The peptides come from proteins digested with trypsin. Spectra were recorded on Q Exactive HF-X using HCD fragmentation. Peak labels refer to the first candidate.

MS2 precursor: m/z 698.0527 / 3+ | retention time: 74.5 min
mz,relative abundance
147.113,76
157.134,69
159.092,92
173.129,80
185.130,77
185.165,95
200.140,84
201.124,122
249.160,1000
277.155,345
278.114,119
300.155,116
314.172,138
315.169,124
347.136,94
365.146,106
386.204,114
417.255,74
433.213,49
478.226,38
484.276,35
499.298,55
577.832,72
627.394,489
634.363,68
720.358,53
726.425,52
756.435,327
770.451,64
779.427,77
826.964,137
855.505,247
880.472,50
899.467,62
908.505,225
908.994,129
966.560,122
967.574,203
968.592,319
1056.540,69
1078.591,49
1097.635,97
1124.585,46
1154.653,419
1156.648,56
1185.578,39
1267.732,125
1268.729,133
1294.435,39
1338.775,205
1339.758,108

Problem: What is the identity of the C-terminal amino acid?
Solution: That is lysine (K).

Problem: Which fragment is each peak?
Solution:
147.113 y1 +K
417.255 y3 +RN
627.394 y5 +PI
756.435 y6 +E
855.505 y7 +V
968.592 y8 +L
1097.635 y9 +E
1154.653 y10 +G
577.832 y10^2
1267.732 y11 +L
634.363 y11^2
1338.775 y12 +A
726.425 y13^2 +L
826.964 y15^2 +NS
908.505 y16^2 +Y
277.155 b2 +LY
1124.585 b10
249.160 a2
157.134 int LA-CO
173.129 int SL-CO
185.130 int LA
201.124 int SL
278.114 int YN
300.155 int LGE
347.136 int YNS-H2O
365.146 int YNS
386.204 int NSLA
478.226 int YNSL
1268.729 y11+i

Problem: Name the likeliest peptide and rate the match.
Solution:
1) LYYNSLALGELVEPIRNK, 0.99

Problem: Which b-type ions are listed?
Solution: b2 and b10.